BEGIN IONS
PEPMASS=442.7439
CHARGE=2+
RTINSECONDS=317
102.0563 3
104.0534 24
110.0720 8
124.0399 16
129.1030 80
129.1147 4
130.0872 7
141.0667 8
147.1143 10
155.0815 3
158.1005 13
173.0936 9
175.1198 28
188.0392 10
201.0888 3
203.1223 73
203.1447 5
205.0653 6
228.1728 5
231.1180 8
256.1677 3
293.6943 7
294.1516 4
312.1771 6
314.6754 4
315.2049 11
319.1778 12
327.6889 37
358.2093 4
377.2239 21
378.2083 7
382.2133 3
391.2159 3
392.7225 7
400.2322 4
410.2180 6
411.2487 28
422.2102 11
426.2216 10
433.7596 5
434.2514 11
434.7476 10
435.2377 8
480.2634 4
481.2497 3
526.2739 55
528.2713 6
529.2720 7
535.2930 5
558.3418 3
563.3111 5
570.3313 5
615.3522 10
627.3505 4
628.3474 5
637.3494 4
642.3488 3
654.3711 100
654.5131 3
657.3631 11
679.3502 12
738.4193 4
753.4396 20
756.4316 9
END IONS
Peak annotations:
mz,ion
175.1198,y_1
312.1771,y_2
411.2487,y_3
526.2739,y_4
654.3711,y_5
327.6889,y_5 2+
753.4396,y_6
377.2239,y_6 2+
231.1180,b_2
637.3494,y_5-NH3
319.1778,y_5-NH3 2+
203.1223,a_2
228.1728,internal-VK
104.0534,imm. M
110.0720,imm. H
129.1147,imm. R
Rank 1: MVKDVHR
How sure: firm, 99%
Chemical formula: C37H65N13O10S
Calculated mass: 883.4698 Da
Error: +3.9 ppm
Cleavages seen: 6 of 6
Species: Acididesulfobacillus acetoxydans
Observed mass: 883.473 Da

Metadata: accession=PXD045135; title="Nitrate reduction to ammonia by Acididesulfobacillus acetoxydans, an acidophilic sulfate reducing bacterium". organism=Acididesulfobacillus acetoxydans. For digestion, trypsin was used. Fragmentation: HCD; instrument: Orbitrap Exploris 480.